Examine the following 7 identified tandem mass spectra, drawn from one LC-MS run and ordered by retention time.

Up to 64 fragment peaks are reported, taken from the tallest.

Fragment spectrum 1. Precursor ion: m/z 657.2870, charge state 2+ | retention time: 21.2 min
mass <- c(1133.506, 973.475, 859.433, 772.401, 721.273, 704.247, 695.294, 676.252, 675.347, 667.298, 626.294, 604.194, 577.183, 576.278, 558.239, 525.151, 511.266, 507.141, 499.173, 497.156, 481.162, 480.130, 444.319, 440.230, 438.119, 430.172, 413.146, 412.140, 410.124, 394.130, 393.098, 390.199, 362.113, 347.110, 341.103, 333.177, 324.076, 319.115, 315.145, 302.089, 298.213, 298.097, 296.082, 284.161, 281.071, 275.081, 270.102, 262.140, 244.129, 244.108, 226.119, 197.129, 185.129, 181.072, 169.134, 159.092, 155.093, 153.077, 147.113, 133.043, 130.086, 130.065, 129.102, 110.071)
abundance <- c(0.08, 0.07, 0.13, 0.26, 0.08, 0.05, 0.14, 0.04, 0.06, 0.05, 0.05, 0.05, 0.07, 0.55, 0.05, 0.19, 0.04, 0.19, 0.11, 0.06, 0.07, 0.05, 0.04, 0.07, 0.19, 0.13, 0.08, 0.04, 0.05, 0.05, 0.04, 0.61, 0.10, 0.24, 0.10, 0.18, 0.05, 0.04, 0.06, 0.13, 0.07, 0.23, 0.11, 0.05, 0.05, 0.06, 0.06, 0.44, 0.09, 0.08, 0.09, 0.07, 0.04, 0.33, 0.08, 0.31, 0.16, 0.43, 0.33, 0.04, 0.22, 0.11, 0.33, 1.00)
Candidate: [+43.0058]-HC[+57.0215]NSPVWGADK, firm
Fragment matches:
immonium H 110.071
y4 390.199
y5 576.278
y2 262.140
a1 153.077
y1 147.113
y1-H2O 129.102
b1 181.072
immonium W 159.092
y7 772.401
y1-NH3 130.086
b4-NH3 525.151
b3-NH3 438.119
y3 333.177
WGAD internal 430.172
y8 859.433
b2 341.103
C[+57.0215]NS internal 362.113
y2-H2O 244.129
PV-CO internal 169.134
y10 1133.506
b6-NH3 721.273
WG internal 244.108
PV internal 197.129
y9 973.475
PVWG internal 440.230
y6 675.347
WGA internal 315.145
C[+57.0215]N internal 275.081
SPV internal 284.161
PVWGAD internal 626.294
PVWGA internal 511.266
immonium C(cam) 133.043

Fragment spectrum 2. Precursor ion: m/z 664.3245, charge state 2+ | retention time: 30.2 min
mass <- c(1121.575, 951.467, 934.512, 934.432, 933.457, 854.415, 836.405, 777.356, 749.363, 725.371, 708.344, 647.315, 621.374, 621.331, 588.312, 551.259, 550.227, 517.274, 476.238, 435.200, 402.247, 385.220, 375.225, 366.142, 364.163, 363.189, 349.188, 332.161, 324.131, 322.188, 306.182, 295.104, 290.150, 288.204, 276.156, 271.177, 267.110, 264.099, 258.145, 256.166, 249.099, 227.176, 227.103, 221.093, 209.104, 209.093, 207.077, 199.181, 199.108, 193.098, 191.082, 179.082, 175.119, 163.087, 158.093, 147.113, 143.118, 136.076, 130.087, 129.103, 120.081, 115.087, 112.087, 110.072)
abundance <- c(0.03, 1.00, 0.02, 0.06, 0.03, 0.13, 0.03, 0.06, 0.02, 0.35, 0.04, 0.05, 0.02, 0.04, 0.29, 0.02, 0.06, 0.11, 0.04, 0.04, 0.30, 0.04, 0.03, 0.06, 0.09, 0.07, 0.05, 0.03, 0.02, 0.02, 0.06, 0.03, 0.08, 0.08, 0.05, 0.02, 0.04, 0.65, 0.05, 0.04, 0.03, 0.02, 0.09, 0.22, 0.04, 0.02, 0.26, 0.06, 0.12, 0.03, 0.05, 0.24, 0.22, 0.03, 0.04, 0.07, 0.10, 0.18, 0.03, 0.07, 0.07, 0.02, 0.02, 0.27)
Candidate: [+43.0058]-YGIPEHADNLR, firm
Fragment matches:
y8 951.467
b2 264.099
y6 725.371
y3 402.247
y5 588.312
immonium H 110.072
b1 207.077
a1 179.082
y1 175.119
immonium Y 136.076
y7 854.415
PE-CO internal 199.108
y4 517.274
PE internal 227.103
PEH internal 364.163
y2 288.204
y6++ 363.189
y8-NH3 934.432
PEHAD internal 550.227
a3 349.188
y6-NH3 708.344
HA internal 209.104
EH internal 267.110
y8++ 476.238
y3-NH3 385.220
PEHA internal 435.200
y1-NH3 158.093
y7-H2O 836.405
y10 1121.575
EH-H2O internal 249.099
y8-H2O 933.457
HAD internal 324.131
y2-NH3 271.177
immonium R-NH3 112.087
PE-H2O internal 209.093

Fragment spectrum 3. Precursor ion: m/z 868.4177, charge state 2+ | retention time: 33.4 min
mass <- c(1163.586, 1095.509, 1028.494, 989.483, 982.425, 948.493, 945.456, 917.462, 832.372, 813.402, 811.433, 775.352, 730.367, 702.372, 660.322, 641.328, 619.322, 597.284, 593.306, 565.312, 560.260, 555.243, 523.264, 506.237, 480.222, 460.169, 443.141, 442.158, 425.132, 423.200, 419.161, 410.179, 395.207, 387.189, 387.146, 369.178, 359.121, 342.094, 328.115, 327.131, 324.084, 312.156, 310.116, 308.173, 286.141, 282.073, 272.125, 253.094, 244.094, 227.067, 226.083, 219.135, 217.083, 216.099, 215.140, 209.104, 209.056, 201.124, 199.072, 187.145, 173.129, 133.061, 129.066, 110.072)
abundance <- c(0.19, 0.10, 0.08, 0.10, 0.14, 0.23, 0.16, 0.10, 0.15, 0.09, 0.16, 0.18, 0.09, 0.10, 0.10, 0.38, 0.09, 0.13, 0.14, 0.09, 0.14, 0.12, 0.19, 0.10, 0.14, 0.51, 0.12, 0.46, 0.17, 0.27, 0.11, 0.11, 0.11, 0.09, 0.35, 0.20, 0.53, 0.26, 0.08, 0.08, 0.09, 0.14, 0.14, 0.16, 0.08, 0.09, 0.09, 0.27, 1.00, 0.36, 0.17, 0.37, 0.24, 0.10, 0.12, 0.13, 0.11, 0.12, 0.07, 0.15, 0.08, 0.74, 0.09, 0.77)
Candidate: DQDTLSQHGIHDGLTV, firm
Fragment matches:
b2 244.094
immonium H 110.072
b3 359.121
b4 460.169
b4-H2O 442.158
y6 641.328
y2 219.135
b2-NH3 227.067
GIHD internal 423.200
HD internal 253.094
b3-NH3 342.094
DT internal 217.083
y9 948.493
y11 1163.586
b2-H2O 226.083
HGI internal 308.173
y8 811.433
TL-CO internal 187.145
HDG internal 310.116
b9 982.425
b5-H2O 555.243
b4-NH3 443.141
TL internal 215.140
y2-H2O 201.124
SQHG internal 410.179
a2 216.099
b10 1095.509
DGLT internal 387.189
DGL internal 286.141
DT-H2O internal 199.072

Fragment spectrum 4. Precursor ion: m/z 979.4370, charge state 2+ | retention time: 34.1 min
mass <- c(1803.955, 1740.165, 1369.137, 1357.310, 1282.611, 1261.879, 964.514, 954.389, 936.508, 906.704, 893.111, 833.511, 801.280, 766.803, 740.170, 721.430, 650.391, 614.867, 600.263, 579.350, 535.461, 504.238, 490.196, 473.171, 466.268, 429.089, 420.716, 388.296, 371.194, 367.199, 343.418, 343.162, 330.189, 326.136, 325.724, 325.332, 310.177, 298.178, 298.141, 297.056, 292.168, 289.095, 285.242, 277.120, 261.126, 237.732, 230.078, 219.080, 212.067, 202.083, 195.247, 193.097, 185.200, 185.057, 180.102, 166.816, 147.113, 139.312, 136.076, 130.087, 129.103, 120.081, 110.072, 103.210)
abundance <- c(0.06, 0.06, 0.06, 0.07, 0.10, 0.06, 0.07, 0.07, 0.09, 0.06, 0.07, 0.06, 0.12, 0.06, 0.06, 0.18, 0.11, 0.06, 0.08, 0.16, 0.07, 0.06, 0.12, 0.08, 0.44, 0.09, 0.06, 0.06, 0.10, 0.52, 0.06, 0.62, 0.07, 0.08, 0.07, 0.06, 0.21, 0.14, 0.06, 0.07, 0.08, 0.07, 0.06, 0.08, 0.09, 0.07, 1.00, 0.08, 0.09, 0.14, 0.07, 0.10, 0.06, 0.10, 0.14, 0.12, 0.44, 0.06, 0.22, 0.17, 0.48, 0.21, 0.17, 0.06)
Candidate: DNLM[+15.9949]ADGTC[+57.0215]QDAAIVGYK, firm
Fragment matches:
b2 230.078
b3 343.162
y3 367.199
y1-H2O 129.103
y1 147.113
y4 466.268
immonium Y 136.076
y2 310.177
y7 721.430
y1-NH3 130.087
y5 579.350
a2 202.083
b4 490.196
y6 650.391
y12 1282.611
DAAI internal 371.194
LM[+15.9949] internal 261.126
b2-H2O 212.067
M[+15.9949]A internal 219.080
y2-H2O 292.168
b3-NH3 326.136
b4-NH3 473.171
y9 964.514
C[+57.0215]Q internal 289.095

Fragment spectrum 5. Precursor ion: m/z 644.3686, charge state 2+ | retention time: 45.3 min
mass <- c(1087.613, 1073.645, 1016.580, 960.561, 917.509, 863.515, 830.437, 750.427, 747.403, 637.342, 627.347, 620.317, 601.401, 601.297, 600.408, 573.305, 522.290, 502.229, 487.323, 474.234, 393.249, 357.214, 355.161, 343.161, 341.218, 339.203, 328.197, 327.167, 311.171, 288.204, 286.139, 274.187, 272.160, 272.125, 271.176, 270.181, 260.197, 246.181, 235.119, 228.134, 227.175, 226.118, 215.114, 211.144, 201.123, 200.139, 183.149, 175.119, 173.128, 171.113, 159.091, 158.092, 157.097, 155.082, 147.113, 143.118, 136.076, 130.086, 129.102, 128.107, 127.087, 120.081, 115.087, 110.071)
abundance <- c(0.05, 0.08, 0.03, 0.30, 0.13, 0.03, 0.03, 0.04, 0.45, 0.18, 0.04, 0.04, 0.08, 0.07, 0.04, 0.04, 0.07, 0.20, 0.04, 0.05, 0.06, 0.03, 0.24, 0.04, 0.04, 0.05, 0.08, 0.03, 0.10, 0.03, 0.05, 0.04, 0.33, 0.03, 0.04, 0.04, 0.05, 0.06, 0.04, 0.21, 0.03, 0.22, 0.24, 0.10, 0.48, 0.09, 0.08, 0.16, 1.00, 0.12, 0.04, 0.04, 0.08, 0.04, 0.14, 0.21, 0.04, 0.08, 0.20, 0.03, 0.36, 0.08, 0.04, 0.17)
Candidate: SIAVGLPQEFVK, firm
Fragment matches:
a2 173.128
b2 201.123
y6 747.403
b3 272.160
PQE internal 355.161
AVG internal 228.134
y1-H2O 129.102
PQEF internal 502.229
y1 147.113
y8 917.509
immonium F 120.081
y1-NH3 130.086
PQEFV internal 601.297
y4 522.290
y3 393.249
y2 246.181
y10 1087.613
LPQ internal 339.203
IAVG internal 341.218
VGL internal 270.181
y9 1016.580

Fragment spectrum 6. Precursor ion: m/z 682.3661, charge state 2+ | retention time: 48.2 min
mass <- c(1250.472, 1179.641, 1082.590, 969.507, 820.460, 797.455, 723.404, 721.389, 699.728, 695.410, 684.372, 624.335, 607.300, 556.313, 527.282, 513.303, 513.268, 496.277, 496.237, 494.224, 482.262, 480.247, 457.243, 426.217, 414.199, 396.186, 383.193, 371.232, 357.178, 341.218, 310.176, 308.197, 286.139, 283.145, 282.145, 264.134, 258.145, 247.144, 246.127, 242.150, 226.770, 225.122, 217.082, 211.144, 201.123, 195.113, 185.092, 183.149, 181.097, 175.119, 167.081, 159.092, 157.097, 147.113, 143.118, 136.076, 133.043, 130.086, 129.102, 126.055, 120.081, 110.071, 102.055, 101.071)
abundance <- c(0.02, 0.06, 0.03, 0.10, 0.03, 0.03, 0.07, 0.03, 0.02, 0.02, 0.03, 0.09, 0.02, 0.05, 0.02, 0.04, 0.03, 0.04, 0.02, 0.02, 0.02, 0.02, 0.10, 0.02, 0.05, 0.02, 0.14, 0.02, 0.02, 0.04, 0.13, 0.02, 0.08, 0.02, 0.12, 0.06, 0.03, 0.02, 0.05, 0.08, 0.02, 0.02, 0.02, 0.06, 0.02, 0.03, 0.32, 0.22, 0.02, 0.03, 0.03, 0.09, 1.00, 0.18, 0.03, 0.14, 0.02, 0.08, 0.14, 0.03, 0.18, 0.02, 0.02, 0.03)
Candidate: SPPIGDLQVFYK, firm
Fragment matches:
a2 157.097
b2 185.092
PI-CO internal 183.149
immonium F 120.081
y1 147.113
immonium Y 136.076
PIGD internal 383.193
y1-H2O 129.102
y2 310.176
b3 282.145
y3 457.243
y8 969.507
PIGDLQ internal 624.335
y1-NH3 130.086
LQ internal 242.150
IGD internal 286.139
PI internal 211.144
y10 1179.641
b3-H2O 264.134
y4 556.313
GDLQ internal 414.199
PIGDL internal 496.277
LQV internal 341.218
immonium Q 101.071
y9 1082.590
y6 797.455
y5 684.372
PP internal 195.113
b2-H2O 167.081
DLQ internal 357.178
PPI internal 308.197
VF internal 247.144
PPIGD internal 480.247

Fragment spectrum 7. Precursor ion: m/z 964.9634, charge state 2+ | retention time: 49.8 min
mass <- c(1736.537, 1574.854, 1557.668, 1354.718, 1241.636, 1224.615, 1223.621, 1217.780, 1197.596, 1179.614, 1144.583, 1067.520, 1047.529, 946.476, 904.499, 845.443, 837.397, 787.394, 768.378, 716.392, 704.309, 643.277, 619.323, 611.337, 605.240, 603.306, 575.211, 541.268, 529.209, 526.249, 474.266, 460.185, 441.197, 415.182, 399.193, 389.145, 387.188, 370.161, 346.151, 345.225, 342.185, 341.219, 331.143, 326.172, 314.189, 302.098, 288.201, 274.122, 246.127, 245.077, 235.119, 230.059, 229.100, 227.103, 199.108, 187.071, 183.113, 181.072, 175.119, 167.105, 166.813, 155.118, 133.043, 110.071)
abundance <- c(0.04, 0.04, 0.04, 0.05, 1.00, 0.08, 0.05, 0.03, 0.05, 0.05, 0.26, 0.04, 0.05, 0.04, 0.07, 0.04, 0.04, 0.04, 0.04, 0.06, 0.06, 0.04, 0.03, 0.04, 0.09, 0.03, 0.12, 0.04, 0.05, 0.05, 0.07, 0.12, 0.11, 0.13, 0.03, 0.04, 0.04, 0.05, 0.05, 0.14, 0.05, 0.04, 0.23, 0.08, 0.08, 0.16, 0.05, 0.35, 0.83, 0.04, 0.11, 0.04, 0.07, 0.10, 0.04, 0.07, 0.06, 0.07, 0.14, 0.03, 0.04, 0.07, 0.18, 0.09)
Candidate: C[+57.0215]LGEDLPPTTELEEGLR, firm
Fragment matches:
y11 1241.636
a2 246.127
b2 274.122
y10 1144.583
b3 331.143
a1 133.043
GED internal 302.098
y3 345.225
y1 175.119
LGED internal 415.182
b5 575.211
b4 460.185
DLP internal 326.172
y11-NH3 1224.615
y4 474.266
GE internal 187.071
y6 716.392
y12 1354.718
PPTTE internal 526.249
y9 1047.529
y2 288.201
y11-H2O 1223.621
y8 946.476
y7 845.443
ED internal 245.077
PT internal 199.108
y5 603.306

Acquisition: Taxonomy: Homo sapiens. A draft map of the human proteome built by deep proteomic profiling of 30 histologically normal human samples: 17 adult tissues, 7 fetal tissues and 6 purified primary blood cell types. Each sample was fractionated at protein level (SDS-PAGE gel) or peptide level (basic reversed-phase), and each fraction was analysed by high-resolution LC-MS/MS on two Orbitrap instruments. Fragment ions were generated by HCD.